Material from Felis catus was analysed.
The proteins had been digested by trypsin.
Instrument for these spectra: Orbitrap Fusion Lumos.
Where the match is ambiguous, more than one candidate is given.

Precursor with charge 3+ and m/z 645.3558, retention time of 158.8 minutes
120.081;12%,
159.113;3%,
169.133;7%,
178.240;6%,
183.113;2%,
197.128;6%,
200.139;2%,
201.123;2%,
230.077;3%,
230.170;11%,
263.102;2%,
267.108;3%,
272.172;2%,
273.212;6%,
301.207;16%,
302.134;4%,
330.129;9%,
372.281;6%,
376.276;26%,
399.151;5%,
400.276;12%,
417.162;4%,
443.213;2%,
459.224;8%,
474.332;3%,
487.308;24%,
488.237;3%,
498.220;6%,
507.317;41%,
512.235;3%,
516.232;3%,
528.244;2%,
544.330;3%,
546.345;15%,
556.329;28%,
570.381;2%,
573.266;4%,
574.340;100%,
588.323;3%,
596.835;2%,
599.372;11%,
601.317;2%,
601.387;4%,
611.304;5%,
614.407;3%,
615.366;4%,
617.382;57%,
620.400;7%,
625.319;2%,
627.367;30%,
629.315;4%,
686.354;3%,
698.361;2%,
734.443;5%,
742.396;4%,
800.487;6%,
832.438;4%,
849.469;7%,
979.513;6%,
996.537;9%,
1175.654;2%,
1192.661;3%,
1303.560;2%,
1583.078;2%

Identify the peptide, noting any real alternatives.
ISVDDVLPVFDNLMK(tmt) - 0.99

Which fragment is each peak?
120.08 [F immonium] | 183.11 [b2-18] | 201.12 [b2] | 230.17 [tag ion] | 302.13 [SVD internal] | 330.13 [VDD internal] | 376.28 [y1] | 417.16 [SVDD internal] | 443.21 [DDVL internal] | 459.22 [PVFD internal] | 507.32 [y2] | 512.24 [b5-18] | 573.27 [PVFDN internal] | 588.32 [y8-17^2] | 596.84 [y8^2] | 601.32 [a6] | 611.30 [b6-18] | 620.40 [y3] | 629.32 [b6] | 686.35 [PVFDNL internal] | 734.44 [y4] | 742.40 [b7] | 832.44 [y5-17] | 849.47 [y5] | 979.51 [y6-17] | 996.54 [y6] | 1192.66 [y8]

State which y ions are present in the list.
y1, y2, y3, y4, y5, y6 and y8.

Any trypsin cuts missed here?
No.